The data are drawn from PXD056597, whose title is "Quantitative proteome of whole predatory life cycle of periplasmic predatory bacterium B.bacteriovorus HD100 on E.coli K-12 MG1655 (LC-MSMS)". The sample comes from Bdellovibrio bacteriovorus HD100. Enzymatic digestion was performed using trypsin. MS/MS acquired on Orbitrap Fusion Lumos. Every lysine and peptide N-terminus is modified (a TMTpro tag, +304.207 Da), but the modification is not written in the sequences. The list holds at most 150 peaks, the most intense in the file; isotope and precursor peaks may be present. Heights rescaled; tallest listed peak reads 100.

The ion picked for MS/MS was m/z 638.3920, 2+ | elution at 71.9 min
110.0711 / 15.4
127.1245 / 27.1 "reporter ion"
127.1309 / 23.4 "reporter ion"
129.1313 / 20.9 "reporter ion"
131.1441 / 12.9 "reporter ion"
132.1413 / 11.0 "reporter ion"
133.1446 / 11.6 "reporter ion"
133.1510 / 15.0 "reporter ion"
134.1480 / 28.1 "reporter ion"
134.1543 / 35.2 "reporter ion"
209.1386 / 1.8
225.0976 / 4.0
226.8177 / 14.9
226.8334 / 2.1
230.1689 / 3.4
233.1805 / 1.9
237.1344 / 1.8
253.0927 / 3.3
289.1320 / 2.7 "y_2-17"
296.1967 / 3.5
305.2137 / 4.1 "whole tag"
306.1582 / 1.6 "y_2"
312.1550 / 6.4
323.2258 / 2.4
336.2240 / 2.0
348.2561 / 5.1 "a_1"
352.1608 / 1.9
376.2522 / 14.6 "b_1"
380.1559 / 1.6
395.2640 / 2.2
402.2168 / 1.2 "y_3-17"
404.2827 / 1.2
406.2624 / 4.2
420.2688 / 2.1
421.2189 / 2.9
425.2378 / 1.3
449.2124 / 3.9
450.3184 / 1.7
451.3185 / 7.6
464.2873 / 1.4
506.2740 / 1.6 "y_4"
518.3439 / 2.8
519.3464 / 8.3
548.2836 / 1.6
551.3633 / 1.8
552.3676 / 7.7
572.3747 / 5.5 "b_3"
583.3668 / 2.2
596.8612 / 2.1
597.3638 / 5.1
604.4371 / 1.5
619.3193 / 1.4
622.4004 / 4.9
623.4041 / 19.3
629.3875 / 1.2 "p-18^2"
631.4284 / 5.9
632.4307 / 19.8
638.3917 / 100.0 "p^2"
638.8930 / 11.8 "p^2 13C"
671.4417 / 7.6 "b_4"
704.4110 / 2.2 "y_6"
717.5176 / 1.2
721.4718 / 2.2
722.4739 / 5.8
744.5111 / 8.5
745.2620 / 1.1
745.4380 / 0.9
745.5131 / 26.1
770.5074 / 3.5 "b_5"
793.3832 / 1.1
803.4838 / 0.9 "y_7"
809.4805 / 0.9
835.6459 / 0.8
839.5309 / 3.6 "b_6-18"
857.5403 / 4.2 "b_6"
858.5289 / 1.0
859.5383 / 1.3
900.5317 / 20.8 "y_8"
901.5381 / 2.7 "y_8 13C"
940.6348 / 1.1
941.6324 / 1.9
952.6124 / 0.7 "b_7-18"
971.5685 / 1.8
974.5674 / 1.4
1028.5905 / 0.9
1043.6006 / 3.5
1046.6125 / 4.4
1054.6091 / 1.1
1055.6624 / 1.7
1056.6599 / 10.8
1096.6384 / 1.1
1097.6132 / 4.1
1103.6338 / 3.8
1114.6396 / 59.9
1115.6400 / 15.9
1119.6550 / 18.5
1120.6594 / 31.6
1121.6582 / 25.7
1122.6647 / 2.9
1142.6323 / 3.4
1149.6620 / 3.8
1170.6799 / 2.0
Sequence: APVVVSIMR, 99%
Mods: only the fixed ones | Molecular formula: C51[13C]7H103N13[15N]2O14S | Intensity explained: 47% | Cleavages seen: 7 of 8 | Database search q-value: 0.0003 | Source protein: Uracil phosphoribosyltransferase (upp, Q6MMU2) | Residues: 72-80 | Neutral mass: 1274.769 Da | Order not shown by the fragments: M8-R9
Further peaks fit a co-eluting peptide: TILLPVDHVATK/3 at m/z 639.07, with y_1 451.32, b_2 519.35, y_2 552.37, y_3 623.40, b_3 632.43, y_4 722.47, b_4 745.51, b_6 941.63, b_7 1056.66, y_8 1170.68